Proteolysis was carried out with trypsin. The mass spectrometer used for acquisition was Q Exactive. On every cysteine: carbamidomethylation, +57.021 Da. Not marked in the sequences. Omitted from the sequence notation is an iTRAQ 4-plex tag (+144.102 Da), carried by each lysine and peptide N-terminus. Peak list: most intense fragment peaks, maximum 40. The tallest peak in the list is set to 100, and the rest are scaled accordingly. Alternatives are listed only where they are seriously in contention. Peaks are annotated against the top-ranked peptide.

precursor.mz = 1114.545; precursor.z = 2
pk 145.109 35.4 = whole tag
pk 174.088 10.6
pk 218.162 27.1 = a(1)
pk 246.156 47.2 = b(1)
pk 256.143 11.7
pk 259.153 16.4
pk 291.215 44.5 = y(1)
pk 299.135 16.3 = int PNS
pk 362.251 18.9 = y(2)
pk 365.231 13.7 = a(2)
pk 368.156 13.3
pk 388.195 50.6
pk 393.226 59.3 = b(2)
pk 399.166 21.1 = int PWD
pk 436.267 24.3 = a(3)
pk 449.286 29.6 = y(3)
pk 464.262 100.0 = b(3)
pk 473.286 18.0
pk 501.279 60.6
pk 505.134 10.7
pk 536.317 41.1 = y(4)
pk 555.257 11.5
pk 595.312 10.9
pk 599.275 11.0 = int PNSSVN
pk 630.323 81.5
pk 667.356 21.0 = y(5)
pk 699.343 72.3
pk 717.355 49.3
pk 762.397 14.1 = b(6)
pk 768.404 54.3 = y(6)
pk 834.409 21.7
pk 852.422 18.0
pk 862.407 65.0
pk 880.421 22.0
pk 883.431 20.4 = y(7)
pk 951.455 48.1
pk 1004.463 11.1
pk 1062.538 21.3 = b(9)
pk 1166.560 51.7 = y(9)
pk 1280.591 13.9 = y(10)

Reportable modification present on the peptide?
No, nothing to report.

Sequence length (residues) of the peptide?
Residue count: 18.

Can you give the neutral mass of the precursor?
Neutral mass = 2 × (m/z − 1.00728) = 2227.075 Da.

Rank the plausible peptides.
- TFAPNSSVNPWDTMSSAK, probability 99%

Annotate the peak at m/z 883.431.
The ion at m/z 883.431 is y(7), corresponding to the last 7 residues (DTMSSAK), charge 1+.

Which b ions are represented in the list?
b1, b2, b3, b6 and b9.